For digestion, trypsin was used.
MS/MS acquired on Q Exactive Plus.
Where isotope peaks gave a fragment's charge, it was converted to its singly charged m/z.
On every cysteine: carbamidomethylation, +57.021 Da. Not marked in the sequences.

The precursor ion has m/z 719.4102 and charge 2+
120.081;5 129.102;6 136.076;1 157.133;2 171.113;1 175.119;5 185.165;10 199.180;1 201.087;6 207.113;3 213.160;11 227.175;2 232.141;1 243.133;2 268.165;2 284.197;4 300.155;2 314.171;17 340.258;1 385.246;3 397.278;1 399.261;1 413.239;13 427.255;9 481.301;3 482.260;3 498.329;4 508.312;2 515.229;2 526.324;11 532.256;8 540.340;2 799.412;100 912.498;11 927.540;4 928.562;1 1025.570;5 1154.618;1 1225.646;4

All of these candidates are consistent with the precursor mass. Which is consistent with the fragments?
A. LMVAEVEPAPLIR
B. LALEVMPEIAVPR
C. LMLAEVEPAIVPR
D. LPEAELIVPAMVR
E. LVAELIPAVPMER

(E)
Matching the b and y ions to the spectrum gives 1 for A, 4 for B, 1 for C, 1 for D and 10 for E.

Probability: 0.99
What each peak is: 171.113 int. VA | 175.119 y1 | 185.165 a2 | 199.180 int. LI-CO | 201.087 int. AE | 213.160 b2 | 227.175 int. LI | 243.133 int. EL | 268.165 int. PAV | 284.197 b3 | 300.155 int. VAE | 314.171 int. AEL | 385.246 a4 | 413.239 b4 | 427.255 int. AELI | 498.329 a5 | 508.312 b5-H2O | 515.229 y4-NH3 | 526.324 b5 | 532.256 y4 | 799.412 y7 | 912.498 y8 | 1025.570 y9 | 1154.618 y10